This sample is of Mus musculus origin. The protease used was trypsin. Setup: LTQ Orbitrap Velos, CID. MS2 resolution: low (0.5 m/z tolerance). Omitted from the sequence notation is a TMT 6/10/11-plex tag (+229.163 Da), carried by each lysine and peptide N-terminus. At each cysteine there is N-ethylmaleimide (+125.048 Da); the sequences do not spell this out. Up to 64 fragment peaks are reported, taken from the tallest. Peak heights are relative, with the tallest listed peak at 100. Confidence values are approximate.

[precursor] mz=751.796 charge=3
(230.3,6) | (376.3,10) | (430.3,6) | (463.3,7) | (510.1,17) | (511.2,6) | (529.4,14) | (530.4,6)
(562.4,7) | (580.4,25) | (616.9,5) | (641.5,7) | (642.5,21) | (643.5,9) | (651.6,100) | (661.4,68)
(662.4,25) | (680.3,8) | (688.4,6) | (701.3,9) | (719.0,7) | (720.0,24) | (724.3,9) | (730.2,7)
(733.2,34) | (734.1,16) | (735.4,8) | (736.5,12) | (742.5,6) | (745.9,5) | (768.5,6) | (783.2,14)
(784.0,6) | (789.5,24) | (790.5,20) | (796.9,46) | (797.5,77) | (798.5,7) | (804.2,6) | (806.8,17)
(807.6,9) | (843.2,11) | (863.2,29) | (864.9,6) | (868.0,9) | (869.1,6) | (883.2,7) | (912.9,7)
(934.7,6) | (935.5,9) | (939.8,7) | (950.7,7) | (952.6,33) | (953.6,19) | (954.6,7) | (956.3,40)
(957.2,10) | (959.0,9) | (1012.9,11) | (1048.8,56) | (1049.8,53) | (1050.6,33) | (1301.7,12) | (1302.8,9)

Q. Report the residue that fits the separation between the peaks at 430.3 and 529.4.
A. The residue mass of valine (V) is 99.1, which matches the gap of 99.1.

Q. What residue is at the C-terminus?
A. The residue is lysine (K).

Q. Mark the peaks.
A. 376.3 = y1 +K, 463.3 = y2 +S, 661.4 = y4 +PT, 510.1 = y5 2+ +K, 1301.7 = y7 +PW, 651.6 = y7 2+, 733.2 = y8 2+ +Y, 806.8 = y9 2+ +F, 863.2 = y10 2+ +L, 956.3 = y12 2+ +SV, 430.3 = b2 +LS, 529.4 = b3 +V, 642.5 = b4 +L, 789.5 = b5 +F, 952.6 = b6 +Y, 796.9 = b9 2+ +PWK, 939.8 = b12 2+ +PTS, 745.9 = parent-H2O 3+, 530.4 = b3 13C, 662.4 = y4 13C, 953.6 = b6 13C, 1302.8 = y7 13C

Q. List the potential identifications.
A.
#1 LSVLFYPWKPTSK | firm

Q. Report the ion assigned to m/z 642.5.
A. The m/z 642.5 peak is b4, meaning the first 4 residues (LSVL), charge 1+.

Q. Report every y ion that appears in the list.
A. y1, y2, y4, y5, y7, y8, y9, y10 and y12.

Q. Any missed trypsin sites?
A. None were missed.

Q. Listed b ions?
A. b2, b3, b4, b5, b6, b9 and b12.